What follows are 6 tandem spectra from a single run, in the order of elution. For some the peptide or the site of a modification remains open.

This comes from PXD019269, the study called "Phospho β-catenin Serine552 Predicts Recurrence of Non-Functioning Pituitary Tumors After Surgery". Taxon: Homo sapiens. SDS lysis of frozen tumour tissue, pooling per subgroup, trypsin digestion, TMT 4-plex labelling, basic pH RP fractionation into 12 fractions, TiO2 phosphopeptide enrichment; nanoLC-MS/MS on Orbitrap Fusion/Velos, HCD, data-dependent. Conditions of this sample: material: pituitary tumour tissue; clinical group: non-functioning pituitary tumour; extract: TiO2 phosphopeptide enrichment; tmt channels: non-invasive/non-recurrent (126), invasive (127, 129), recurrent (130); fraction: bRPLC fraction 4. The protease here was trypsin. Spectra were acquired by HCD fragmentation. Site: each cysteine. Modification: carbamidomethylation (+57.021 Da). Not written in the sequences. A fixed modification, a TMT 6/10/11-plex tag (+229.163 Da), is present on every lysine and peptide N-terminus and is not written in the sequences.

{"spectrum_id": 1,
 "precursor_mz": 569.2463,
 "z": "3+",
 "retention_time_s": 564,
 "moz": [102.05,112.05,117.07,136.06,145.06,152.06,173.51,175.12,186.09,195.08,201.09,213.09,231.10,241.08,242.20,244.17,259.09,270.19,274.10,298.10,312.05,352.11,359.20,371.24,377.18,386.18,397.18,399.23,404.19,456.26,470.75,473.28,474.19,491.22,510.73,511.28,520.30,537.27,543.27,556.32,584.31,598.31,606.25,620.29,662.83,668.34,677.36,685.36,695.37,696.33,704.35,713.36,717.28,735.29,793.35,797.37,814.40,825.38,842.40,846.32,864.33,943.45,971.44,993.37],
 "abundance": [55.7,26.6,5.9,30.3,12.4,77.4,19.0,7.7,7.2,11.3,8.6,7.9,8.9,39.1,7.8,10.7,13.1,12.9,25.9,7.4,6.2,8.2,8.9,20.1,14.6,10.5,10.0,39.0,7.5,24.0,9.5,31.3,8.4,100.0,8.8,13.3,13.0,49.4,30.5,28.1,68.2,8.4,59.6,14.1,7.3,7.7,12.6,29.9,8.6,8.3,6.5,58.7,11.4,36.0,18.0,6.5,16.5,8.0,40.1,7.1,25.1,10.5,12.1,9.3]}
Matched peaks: no ion series assigned
Rank 1: none found

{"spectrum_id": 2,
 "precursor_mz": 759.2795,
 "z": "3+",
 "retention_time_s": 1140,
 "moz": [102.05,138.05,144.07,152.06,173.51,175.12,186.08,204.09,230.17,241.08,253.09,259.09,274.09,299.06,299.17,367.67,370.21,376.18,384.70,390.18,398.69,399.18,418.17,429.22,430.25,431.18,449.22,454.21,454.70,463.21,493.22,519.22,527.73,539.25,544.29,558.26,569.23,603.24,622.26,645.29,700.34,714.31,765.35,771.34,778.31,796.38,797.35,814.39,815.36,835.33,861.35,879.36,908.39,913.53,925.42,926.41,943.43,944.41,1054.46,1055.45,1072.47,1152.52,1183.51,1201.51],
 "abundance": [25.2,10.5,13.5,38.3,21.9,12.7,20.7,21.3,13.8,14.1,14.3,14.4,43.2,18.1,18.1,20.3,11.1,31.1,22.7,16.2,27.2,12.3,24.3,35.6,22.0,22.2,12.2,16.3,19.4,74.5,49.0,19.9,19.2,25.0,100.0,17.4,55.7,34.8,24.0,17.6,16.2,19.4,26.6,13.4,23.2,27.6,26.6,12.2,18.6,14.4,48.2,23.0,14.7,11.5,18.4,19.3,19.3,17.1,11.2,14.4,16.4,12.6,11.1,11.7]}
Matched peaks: {"y1 +R": 175.12, "y4 +GNM(ox)": 493.22, "y5 +E": 622.26, "b2 +AE": 430.25, "b3 +N": 544.29, "y4-CH4SO": 429.22, "y5-CH4SO": 558.26, "y6-CH4SO": 645.29, "y7-H3PO4": 778.31, "y8-H3PO4": 879.36, "y10-H3PO4++": 569.23, "b5-H3PO4": 700.34, "b6-H3PO4": 814.39, "b7-H3PO4": 943.43, "b8-H3PO4": 1072.47, "b9-H3PO4": 1201.51, "Imm-E": 102.05, "intact tag": 230.17}
Rank 1: AENSS(ph)NEEETS(ph)SEGNM(ox)R, 25%; alternatively AENSS(ph)NEEETSS(ph)EGNM(ox)R, 25%; alternatively AENS(ph)SNEEETS(ph)SEGNM(ox)R, 20%; alternatively AENS(ph)SNEEETSS(ph)EGNM(ox)R, 20%

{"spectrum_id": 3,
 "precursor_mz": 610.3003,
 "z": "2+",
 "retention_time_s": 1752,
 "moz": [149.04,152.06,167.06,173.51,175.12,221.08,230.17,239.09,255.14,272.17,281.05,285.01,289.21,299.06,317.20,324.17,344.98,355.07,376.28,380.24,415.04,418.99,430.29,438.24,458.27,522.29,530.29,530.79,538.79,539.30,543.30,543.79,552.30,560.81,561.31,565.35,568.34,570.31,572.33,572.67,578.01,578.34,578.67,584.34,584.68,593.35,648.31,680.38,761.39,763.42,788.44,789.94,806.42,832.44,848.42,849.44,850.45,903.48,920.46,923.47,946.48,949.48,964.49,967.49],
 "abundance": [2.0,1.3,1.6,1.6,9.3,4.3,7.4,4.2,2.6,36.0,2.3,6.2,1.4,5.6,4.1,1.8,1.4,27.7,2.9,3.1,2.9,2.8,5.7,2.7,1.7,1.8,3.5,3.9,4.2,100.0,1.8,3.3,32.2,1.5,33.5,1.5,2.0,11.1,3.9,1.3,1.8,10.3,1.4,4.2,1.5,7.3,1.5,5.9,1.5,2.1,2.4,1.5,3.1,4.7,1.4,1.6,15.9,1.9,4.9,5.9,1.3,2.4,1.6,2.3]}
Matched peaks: {"y1 +R": 175.12, "y2 +P": 272.17, "b1 +S": 317.20, "b2 +L": 430.29, "b3 +Y": 593.35, "b4 +S": 680.38, "y2-NH3": 255.14, "b5-H2O": 763.42, "b6-H3PO4": 850.45, "a1": 289.21, "a3": 565.35, "p-H3PO4++": 561.31, "intact tag": 230.17}
Rank 1: SLYSTS(ph)PR, 90%
Modifications: phosphorylation on S6; Chemical formula: C47[13C]4H84N12[15N]O19P

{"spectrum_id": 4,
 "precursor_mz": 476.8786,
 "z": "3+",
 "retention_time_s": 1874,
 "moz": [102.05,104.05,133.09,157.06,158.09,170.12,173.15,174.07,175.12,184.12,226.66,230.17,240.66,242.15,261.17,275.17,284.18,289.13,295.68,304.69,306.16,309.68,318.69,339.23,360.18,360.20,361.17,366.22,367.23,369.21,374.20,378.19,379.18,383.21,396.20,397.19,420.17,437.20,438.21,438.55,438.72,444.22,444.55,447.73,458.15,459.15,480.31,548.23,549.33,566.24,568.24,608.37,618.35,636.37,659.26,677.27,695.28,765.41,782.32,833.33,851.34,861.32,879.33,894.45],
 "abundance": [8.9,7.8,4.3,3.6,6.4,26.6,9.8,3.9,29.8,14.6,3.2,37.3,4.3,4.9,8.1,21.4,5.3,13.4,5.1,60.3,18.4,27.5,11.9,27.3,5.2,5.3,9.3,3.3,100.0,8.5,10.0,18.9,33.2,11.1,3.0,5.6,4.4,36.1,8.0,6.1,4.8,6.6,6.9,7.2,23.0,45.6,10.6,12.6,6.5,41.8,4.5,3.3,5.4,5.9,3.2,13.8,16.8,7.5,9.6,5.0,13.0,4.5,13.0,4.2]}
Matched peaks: {"y1 +R": 175.12, "y2 +M": 306.16, "y3 +M": 437.20, "y4 +E": 566.24, "y5 +E": 695.28, "y6 +S": 782.32, "b1 +H": 367.23, "b1++": 184.12, "b2 +L": 480.31, "b2++": 240.66, "y1-NH3": 158.09, "y2-NH3": 289.13, "y3-NH3": 420.17, "y4-H2O": 548.23, "y5-H2O": 677.27, "y7-H3PO4": 851.34, "b3-H3PO4": 549.33, "b3-H3PO4++": 275.17, "b4-H3PO4": 636.37, "b4-H3PO4++": 318.69, "b5-H3PO4": 765.41, "b5-H3PO4++": 383.21, "b6-H3PO4": 894.45, "b6-H3PO4++": 447.73, "a1": 339.23, "p-H3PO4+++": 444.22, "Imm-E": 102.05, "Imm-M": 104.05, "intact tag": 230.17, "p-H3PO4+++ isotope": 444.55}
Rank 1: HLS(ph)SEEMMR, 95%
Modifications: phosphorylation on S3; Chemical formula: C52[13C]4H95N15[15N]O21PS2

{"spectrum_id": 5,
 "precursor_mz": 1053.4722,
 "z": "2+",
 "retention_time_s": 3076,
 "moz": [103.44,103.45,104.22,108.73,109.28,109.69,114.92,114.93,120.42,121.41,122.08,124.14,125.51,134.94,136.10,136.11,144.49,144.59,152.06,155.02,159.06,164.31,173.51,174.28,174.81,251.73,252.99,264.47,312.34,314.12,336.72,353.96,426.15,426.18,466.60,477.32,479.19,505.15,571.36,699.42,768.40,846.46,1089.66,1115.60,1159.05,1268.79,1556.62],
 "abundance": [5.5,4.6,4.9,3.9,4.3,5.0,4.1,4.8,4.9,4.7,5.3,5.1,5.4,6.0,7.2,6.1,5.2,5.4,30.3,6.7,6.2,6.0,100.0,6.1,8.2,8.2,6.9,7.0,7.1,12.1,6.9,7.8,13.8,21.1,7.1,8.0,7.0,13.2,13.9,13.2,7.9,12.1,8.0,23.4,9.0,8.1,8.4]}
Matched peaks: {"b3 +ILD": 571.36, "b4 +Q": 699.42, "b5 +M(ox)": 846.46, "b8 +PAT": 1115.60}
Rank 1: ILDQM(ox)PATPSS(ph)PM(ox)YVD, 60%; alternatively ILDQM(ox)PATPS(ph)SPM(ox)YVD, 5%

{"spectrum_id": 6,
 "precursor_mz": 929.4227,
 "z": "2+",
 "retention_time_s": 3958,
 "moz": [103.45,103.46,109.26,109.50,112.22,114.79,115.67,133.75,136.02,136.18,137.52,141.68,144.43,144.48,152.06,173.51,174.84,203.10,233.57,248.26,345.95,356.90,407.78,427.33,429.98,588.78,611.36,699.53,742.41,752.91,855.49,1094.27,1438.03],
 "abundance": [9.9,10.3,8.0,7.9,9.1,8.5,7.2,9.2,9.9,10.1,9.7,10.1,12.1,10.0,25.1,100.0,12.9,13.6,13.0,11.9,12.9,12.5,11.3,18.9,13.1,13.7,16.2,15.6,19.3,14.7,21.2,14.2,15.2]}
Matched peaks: {"b4": 611.36, "b5 +M": 742.41, "b6 +L": 855.49}
Rank 1: GIPNMLLS(ph)EEETES, 40%; alternatively GIPNMLLSEEET(ph)ES, 10%; alternatively GIPNMLLSEEETES(ph), 5%